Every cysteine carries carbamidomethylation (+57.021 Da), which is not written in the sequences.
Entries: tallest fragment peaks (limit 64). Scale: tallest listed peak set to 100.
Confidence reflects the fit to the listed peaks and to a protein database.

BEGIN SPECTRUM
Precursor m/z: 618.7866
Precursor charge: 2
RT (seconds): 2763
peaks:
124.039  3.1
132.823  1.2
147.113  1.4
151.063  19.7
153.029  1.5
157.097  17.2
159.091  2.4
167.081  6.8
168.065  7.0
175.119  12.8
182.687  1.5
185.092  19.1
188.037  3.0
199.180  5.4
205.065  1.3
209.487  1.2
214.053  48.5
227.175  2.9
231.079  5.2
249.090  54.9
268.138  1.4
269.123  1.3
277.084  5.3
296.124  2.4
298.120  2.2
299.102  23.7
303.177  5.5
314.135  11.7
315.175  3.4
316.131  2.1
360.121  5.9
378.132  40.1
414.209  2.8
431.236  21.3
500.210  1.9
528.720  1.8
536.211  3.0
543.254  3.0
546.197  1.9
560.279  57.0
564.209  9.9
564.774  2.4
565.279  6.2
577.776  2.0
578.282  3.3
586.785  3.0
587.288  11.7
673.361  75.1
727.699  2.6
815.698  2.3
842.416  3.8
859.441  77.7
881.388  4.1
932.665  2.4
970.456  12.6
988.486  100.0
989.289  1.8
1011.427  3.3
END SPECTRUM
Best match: TM[Oxidation]EWIEQQR
Estimated probability: 0.99
Protein's organism: Drosophila melanogaster
Residues whose order the peaks leave open: T1-M2
Peak assignments:
- 988.486: y7
- 859.441: y6
- 673.361: y5
- 560.279: y4
- 249.090: b2
- 378.132: b3
- 431.236: y3
- 185.092: b2-CH4SO
- 175.119: y1
- 314.135: b3-CH4SO
- 564.209: b4
- 360.121: b3-H2O
- 303.177: y2
- 277.084: int. M[Oxidation]E
- 231.079: b2-H2O
- 842.416: y6-NH3
- 543.254: y4-NH3
- 586.785: precursor-CH4SO++
- 414.209: y3-NH3
- 159.091: imm. W
- 298.120: int. EW-H2O
- 316.131: int. EW
- 546.197: b4-H2O
- 500.210: b4-CH4SO

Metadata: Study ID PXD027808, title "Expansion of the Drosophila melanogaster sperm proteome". The sample material stems from Drosophila melanogaster. Proteomic analysis of sperm isolated from seminal vesicles of Drosophila melanogaster males to expand the sperm proteome. Sperm came from 7-day-old virgin and mated males, about 300 males pooled per replicate, with two biological replicates per condition planned. Experimental condition: strain: w1118; material: sperm from seminal vesicles; time: 7 days old; medium: cornmeal medium. enzyme=trypsin. Instrument | Q Exactive.